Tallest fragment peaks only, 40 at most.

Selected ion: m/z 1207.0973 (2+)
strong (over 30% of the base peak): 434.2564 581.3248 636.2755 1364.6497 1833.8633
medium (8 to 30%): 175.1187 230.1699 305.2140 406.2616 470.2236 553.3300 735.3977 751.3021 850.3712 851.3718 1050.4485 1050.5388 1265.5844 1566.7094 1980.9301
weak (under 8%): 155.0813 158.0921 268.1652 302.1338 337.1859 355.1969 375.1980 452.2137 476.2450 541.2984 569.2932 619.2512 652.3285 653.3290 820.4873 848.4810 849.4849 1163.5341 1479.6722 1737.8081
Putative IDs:
* (tmtpro)-EFPGLSDVTIAEVDC(cam)TAER, probability 99%
PTMs: a TMTpro tag on the N-terminus and carbamidomethylation on C15
Intensity explained: 73%
Cleavages seen: 13 of 18
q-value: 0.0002
Order not fixed by the main ion series: P3-G4, S6-D7, V8-T9, A11-E12, A17-E18
Identified fragments:
ion	m/z
y1	175.1187
y3	375.1980
y4	476.2450
y5	636.2755
y6	751.3021
y7	850.3712
y9	1050.4485
y10	1163.5341
b1	434.2564
b2	581.3248
b4	735.3977
b5	848.4810
b7	1050.5388
y1-NH3	158.0921
y5-NH3	619.2512
a1	406.2616
a2	553.3300
a5	820.4873
internal PG	155.0813
internal PGL	268.1652
internal SDV	302.1338
internal PGLS	355.1969
internal PGLSD	470.2236
internal PGLSDV	569.2932
tag ion	305.2140

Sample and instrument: Origin (species): Mus musculus. The sample: material: chondrocytes; extract: total protein (unenriched); fraction: 07. Peptides were generated by digestion with trypsin. Acquired on Orbitrap Fusion Lumos.